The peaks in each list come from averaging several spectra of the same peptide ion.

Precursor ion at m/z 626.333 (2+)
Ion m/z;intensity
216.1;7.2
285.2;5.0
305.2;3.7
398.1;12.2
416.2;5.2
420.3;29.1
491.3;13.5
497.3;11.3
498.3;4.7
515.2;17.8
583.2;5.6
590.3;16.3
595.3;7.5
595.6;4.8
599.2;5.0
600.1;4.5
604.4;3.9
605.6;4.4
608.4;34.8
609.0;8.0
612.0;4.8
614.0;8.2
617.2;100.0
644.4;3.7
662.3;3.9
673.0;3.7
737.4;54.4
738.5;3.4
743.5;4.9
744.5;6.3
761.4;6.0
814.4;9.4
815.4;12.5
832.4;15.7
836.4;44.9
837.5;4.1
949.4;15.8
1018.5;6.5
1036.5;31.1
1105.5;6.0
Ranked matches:
* NTSLVFVADASK	99%
PTMs: none
Calculated mass: 1250.6507 Da
Intensity explained: 79%
Protein match: Intermembrane lipid transfer protein vps1302 (vps1302, O42926)
Residues: 1461-1472
Taxon: Schizosaccharomyces pombe
Order taken from the database: N1-T2, A10-S11
Peak identities: {"285.2": "b3-H2O", "305.2": "y3", "398.1": "b4-H2O", "416.2": "b4", "420.3": "y4", "491.3": "y5", "497.3": "b5-H2O", "515.2": "b5", "590.3": "y6", "617.2": "precursor-H2O^2", "644.4": "b6-H2O", "662.3": "b6", "737.4": "y7", "738.5": "y7 isotope", "743.5": "b7-H2O", "744.5": "b7-NH3", "761.4": "b7", "814.4": "b8-H2O", "815.4": "b8-NH3", "832.4": "b8", "836.4": "y8", "837.5": "y8 isotope", "949.4": "y9", "1036.5": "y10", "1105.5": "b11"}

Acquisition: organism=Schizosaccharomyces pombe. Fragment ions were generated by CID. MS2 resolution: low (0.5 m/z tolerance).